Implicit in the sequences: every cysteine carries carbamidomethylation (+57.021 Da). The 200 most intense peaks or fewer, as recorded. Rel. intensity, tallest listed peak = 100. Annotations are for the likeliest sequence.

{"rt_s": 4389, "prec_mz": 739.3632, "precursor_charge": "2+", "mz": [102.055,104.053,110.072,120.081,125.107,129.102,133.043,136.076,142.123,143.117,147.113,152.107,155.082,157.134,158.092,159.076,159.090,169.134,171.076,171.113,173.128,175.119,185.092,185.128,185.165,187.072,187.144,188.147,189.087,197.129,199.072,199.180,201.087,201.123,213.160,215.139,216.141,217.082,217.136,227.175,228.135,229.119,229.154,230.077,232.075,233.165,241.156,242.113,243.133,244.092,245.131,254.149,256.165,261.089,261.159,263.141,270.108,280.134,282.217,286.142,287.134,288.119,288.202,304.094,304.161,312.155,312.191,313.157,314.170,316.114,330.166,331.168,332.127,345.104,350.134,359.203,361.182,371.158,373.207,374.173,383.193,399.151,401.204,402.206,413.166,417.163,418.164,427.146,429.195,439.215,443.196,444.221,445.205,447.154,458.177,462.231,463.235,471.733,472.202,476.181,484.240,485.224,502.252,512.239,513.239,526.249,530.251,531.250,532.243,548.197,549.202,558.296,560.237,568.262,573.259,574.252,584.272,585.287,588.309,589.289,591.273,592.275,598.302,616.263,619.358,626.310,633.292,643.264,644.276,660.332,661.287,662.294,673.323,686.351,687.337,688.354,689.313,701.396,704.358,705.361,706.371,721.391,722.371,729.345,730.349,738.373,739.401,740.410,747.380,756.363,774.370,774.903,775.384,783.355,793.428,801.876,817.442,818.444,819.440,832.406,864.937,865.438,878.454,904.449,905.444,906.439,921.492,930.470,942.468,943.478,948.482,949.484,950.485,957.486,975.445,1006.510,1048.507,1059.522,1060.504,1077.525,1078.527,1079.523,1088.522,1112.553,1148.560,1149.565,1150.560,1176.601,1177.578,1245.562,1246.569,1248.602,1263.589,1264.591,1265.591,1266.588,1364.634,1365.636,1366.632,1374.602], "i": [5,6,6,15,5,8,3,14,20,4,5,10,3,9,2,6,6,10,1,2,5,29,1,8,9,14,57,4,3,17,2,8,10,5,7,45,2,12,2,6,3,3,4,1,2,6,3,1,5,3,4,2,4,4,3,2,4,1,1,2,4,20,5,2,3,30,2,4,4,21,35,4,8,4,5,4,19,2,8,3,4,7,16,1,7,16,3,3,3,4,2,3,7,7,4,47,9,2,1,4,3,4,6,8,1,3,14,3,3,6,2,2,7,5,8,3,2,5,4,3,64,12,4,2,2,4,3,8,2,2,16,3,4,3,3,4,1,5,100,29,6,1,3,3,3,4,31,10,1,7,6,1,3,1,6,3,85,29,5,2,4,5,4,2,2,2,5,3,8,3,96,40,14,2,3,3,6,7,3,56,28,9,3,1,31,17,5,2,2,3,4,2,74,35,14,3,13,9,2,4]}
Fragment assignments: 175.119 -> y1 +R; 304.161 -> y2 +E; 361.182 -> y3 +G; 462.231 -> y4 +T; 591.273 -> y5 +E; 704.358 -> y6 +L; 817.442 -> y7 +L; 948.482 -> y8 +M; 1077.525 -> y9 +E; 1148.560 -> y10 +A; 1263.589 -> y11 +D; 1364.634 -> y12 +T; 215.139 -> b2 +LT; 330.166 -> b3 +D; 401.204 -> b4 +A; 530.251 -> b5 +E; 661.287 -> b6 +M; 774.370 -> b7 +L; 158.092 -> y1-NH3; 287.134 -> y2-NH3; 444.221 -> y4-H2O; 445.205 -> y4-NH3; 573.259 -> y5-H2O; 574.252 -> y5-NH3; 686.351 -> y6-H2O; 687.337 -> y6-NH3; 930.470 -> y8-H2O; 1059.522 -> y9-H2O; 1060.504 -> y9-NH3; 1246.569 -> y11-NH3; 197.129 -> b2-H2O; 312.155 -> b3-H2O; 383.193 -> b4-H2O; 512.239 -> b5-H2O; 756.363 -> b7-H2O; 187.144 -> a2; 373.207 -> a4; 502.252 -> a5; 633.292 -> a6; 159.076 -> internal-TG; 187.072 -> internal-DA; 189.087 -> internal-TD-CO; 199.072 -> internal-TD-H2O; 199.180 -> internal-LL-CO; 201.087 -> internal-AE; 217.082 -> internal-TD; 217.136 -> internal-ML-CO; 227.175 -> internal-LL; 243.133 -> internal-LE; 245.131 -> internal-ML; 261.089 -> internal-EM; 270.108 -> internal-TDA-H2O; 288.119 -> internal-TDA; 316.114 -> internal-DAE; 332.127 -> internal-AEM; 374.173 -> internal-EML; 417.163 -> internal-TDAE; 447.154 -> internal-DAEM; 102.055 -> imm(E); 104.053 -> imm(M); 188.147 -> a2 13C; 216.141 -> b2 13C; 313.157 -> b3-H2O 13C; 331.168 -> b3 13C; 402.206 -> b4 13C; 418.164 -> internal-TDAE 13C; 463.235 -> y4 13C; 513.239 -> b5-H2O 13C; 531.250 -> b5 13C; 592.275 -> y5 13C; 662.294 -> b6 13C; 705.361 -> y6 13C; 818.444 -> y7 13C; 819.440 -> y7 13C2; 949.484 -> y8 13C; 950.485 -> y8 13C2; 1078.527 -> y9 13C; 1079.523 -> y9 13C2; 1149.565 -> y10 13C; 1150.560 -> y10 13C2; 1264.591 -> y11 13C; 1265.591 -> y11 13C2; 1266.588 -> y11 13C3; 1365.636 -> y12 13C; 1366.632 -> y12 13C2
Best candidate: LTDAEMLLETGER - 99%
Elemental formula: C61H104N16O24S | Calculated mass: 1476.7130 Da | Mass error: -0.8 ppm | Explained intensity: 74% | Organism: Giardia intestinalis | Observed mass: 1476.712 Da | Residues the ladder does not order: none

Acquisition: Organism(s): Giardia lamblia ATCC 50803. Trophozoites grown to 80% confluence in TYI-S-33, PBS-washed pellets lysed in octyl glucopyranoside/6 M urea, reduced, alkylated, on-filter trypsin digest; label-free 150 min C18 reversed-phase gradient on Q Exactive Plus Orbitrap. Sample conditions: material: trophozoite cells; medium: TYI-S-33; strain: WB-C6; genotype: parental, metronidazole sensitive. Cleavage enzyme: trypsin. Measured on Q Exactive Plus (HCD).